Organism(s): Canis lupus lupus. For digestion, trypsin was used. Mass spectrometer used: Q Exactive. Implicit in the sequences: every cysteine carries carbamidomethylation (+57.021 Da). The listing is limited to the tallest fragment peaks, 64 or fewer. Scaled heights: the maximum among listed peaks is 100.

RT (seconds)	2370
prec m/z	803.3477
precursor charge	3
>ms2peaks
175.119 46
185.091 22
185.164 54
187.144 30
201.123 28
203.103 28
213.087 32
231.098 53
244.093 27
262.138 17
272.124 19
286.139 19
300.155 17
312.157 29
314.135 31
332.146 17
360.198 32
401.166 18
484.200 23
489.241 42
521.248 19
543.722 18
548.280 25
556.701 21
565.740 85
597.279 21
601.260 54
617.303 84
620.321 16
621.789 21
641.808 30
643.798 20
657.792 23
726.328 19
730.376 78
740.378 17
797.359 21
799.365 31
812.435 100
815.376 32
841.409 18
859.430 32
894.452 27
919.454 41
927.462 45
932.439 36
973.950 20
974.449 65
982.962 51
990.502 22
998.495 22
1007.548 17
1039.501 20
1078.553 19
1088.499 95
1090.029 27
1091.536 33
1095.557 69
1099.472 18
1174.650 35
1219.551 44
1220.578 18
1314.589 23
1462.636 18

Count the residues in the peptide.
The peptide is 21 residues long.

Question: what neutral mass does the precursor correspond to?
Subtract 1.00728 from the m/z and multiply the result by 3: 2407.021 Da.

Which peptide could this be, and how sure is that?
1) ETVGDLEAMNEMNDELQENAR (99%)

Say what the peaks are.
175.12 y1; 201.12 int TV; 203.10 a2; 213.09 b2-H2O; 231.10 b2; 244.09 int NE; 272.12 int VGD; 286.14 int GDL; 312.16 b3-H2O; 360.20 y3; 484.20 b5-H2O; 489.24 y4; 597.28 b6-H2O; 601.26 y10-H2O^2; 617.30 y5; 726.33 b7-H2O; 730.38 y6; 797.36 precursor-H2O^3; 815.38 b8; 841.41 y7-H2O; 859.43 y7; 974.45 y8; 1088.50 y9; 1219.55 y10; 1462.64 y12

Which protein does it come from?
Dynactin subunit 1 (DCTN1, A0A8C0SKK4), residues 459 to 479.

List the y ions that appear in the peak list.
y1, y3, y4, y5, y6, y7, y8, y9, y10 and y12.

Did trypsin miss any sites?
No site was missed.